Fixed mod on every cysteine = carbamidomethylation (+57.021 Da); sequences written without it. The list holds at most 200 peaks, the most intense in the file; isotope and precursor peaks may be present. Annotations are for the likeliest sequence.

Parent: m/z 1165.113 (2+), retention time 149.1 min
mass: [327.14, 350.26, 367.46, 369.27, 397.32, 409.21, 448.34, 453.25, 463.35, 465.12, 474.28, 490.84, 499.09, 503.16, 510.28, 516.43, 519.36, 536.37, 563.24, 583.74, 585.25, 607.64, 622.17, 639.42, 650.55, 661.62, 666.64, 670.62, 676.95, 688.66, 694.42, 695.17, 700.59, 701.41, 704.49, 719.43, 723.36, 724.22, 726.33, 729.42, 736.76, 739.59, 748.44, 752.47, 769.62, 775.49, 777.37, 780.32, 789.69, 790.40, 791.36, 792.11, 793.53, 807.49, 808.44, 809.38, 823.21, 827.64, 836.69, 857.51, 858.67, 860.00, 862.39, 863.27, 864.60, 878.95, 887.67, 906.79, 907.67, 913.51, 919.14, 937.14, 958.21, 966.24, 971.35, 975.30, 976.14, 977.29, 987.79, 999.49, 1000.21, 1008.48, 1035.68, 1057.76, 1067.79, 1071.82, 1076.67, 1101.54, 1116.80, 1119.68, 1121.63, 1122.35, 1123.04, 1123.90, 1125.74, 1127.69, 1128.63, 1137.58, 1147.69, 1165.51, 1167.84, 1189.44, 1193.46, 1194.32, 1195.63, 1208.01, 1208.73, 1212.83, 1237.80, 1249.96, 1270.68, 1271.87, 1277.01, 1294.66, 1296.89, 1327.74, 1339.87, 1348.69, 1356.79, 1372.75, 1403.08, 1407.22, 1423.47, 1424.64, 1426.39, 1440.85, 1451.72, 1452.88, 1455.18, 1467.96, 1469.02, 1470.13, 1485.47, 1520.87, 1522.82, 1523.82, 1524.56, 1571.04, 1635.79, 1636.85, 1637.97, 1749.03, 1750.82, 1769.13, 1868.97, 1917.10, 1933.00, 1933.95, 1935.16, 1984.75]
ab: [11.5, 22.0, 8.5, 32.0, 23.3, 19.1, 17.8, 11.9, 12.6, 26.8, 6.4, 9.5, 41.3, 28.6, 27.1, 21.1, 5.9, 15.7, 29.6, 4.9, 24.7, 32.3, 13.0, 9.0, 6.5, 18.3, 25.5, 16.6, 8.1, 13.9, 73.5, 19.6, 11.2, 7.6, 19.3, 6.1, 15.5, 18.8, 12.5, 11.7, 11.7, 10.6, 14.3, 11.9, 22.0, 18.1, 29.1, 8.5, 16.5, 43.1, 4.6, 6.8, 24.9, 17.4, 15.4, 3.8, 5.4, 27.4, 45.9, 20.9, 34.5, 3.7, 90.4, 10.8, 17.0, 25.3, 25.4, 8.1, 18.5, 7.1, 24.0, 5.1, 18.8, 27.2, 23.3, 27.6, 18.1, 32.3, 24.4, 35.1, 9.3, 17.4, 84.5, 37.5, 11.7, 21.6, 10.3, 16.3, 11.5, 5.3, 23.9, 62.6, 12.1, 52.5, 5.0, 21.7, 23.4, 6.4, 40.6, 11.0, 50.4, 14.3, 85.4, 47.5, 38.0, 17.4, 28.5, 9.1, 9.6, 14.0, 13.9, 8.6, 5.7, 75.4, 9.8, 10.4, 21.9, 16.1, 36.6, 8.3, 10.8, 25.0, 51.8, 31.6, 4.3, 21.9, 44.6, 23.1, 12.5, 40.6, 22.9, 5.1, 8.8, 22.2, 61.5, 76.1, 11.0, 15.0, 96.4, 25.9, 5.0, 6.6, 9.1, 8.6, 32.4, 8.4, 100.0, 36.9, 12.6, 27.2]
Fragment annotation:
m/z 775.49: y6
m/z 862.39: y7
m/z 975.30: y8
m/z 1122.35: y9
m/z 1193.46: y10
m/z 1294.66: y11
m/z 1423.47: y12
m/z 1522.82: y13
m/z 1635.79: y14
m/z 1749.03: y15
m/z 1933.00: y17
m/z 397.32: b4
m/z 694.42: b7
m/z 807.49: b8
m/z 1035.68: b10
m/z 1467.96: b14
m/z 563.24: b6-H2O
m/z 1119.68: b11-NH3
m/z 863.27: y7 13C
m/z 976.14: y8 13C
m/z 1194.32: y10 13C
m/z 1424.64: y12 13C
m/z 1469.02: b14 13C
m/z 1636.85: y14 13C
m/z 1933.95: y17 13C
Proposed peptide: APDIPSILVETAFISNVEEER
Estimated confidence: highly likely, 90%
Calculated mass: 2328.1849 Da
Explained intensity: 33%
Cleavages seen: 11 of 20
Protein: N-acetylmuramoyl-L-alanine amidase AmiC (amiC, P63883)
Residues: 364-384
Taxon: Escherichia coli
Precursor neutral mass: 2328.211 Da
Order taken from the database: A1-I4, P5-S6, N16-R21

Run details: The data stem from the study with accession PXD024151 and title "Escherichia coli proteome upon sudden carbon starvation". The biological source of the sample is Escherichia coli. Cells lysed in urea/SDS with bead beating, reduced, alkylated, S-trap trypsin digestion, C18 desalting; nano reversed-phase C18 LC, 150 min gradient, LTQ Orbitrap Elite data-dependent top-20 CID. The sample was digested using trypsin. The peptide ions were fragmented by CID; the mass spectrometer was LTQ Orbitrap Elite. Fragment m/z values are accurate only to about 0.5.